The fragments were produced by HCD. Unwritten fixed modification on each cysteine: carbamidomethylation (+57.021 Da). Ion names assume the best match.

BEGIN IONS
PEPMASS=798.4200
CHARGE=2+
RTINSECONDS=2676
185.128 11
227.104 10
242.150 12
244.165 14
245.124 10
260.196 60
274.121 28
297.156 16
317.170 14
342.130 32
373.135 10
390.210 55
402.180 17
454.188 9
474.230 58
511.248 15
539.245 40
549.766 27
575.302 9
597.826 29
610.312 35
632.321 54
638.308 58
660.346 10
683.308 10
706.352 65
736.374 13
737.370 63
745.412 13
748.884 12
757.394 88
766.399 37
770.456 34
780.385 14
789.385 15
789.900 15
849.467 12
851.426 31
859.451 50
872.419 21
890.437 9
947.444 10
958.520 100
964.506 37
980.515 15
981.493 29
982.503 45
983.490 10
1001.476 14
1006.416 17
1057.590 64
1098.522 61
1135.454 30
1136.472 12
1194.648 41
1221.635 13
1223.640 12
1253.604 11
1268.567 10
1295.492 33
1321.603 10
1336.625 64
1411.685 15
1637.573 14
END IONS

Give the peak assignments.
260.196 (y2 +LK), 575.302 (y5 +AED), 632.321 (y6 +G), 745.412 (y7 +I), 859.451 (y8 +N), 958.520 (y9 +V), 1057.590 (y10 +V), 1194.648 (y11 +H), 597.826 (y11^2), 1411.685 (y13 +GC), 706.352 (y13^2), 185.128 (b2 +AI), 242.150 (b3 +G), 402.180 (b4 +C), 539.245 (b5 +H), 638.308 (b6 +V), 737.370 (b7 +V), 851.426 (b8 +N), 964.506 (b9 +I), 1336.625 (b13), 511.248 (a5), 610.312 (a6), 789.900 (p-17^2), 373.135 (int(GAED)), 454.188 (int(GCHV))

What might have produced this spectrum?
AIGCHVVNIGAEDLK (prob. 0.99)

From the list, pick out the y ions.
y2, y5, y6, y7, y8, y9, y10, y11 and y13.

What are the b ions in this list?
b2, b3, b4, b5, b6, b7, b8, b9 and b13.

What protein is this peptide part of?
Plastin-2 (LCP1, P13796), residues 203 to 217.

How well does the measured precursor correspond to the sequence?
Error +7.3 ppm vs. calculated m/z 798.4141.